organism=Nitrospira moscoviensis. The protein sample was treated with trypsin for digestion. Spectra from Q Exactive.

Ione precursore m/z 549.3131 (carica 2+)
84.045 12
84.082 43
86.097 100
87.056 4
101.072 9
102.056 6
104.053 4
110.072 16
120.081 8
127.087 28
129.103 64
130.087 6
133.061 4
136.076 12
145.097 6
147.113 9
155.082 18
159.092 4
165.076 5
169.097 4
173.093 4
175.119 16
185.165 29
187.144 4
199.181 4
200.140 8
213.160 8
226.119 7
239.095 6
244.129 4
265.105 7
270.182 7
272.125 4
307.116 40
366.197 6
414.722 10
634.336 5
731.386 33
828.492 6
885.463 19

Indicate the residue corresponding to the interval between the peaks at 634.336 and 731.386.
The residue matching the gap of 97.050 is proline (P), residue mass 97.053.

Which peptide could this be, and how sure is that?
IVGPPGSAMLR, 0.99

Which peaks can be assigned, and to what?
86.10  L/I immonium
731.39  y7
185.17  a2
127.09  internal GP-CO
885.46  y9
155.08  internal GP
175.12  y1
414.72  y8²⁺
213.16  b2
270.18  b3
366.20  y7²⁺
634.34  y6
104.05  M immonium

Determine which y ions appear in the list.
y1, y6, y7, y8 and y9.

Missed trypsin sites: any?
No.